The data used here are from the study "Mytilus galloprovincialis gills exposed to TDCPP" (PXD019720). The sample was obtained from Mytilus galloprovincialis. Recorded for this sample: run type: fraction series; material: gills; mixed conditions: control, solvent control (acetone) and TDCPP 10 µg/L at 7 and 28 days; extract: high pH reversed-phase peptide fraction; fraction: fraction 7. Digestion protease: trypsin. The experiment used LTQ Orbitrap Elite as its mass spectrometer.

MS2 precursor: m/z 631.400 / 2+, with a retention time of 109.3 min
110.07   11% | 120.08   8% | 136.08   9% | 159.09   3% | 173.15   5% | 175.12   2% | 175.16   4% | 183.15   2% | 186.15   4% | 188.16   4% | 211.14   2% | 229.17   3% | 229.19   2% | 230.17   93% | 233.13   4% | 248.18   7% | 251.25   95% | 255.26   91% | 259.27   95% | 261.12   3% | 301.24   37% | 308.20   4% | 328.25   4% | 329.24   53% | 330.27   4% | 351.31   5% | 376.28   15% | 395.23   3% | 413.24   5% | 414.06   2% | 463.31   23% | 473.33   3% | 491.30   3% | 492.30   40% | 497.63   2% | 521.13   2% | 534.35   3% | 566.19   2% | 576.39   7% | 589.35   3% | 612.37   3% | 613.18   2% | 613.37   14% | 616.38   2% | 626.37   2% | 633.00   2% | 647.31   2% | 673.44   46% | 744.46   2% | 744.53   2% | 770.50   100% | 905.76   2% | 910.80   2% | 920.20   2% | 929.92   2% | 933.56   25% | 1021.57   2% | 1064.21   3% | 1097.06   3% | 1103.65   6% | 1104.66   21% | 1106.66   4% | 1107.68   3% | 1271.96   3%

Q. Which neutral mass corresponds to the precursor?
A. 1260.785 Da, which is the difference m/z − 1.00728 multiplied by 2.

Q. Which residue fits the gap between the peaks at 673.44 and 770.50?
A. Taking the difference yields 97.06, in agreement with proline (P), residue mass 97.05.

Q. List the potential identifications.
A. (+229.16)-VYPPLSK(+229.16), 99%

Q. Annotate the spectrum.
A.
- 136.08: imm Y
- 230.17: whole tag
- 301.24: a1
- 308.20: internal PPL
- 329.24: b1
- 376.28: y1
- 395.23: internal PPLS
- 463.31: y2
- 492.30: b2
- 576.39: y3
- 589.35: b3
- 673.44: y4
- 770.50: y5
- 933.56: y6

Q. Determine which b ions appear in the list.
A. b1, b2 and b3.

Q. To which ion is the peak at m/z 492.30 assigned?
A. The identity of the m/z 492.30 peak is b2: the first 2 residues (VY), charge 1+.

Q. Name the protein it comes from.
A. Malic enzyme (MGAL_10B065400, A0A8B6DXM7), residues 546 to 552.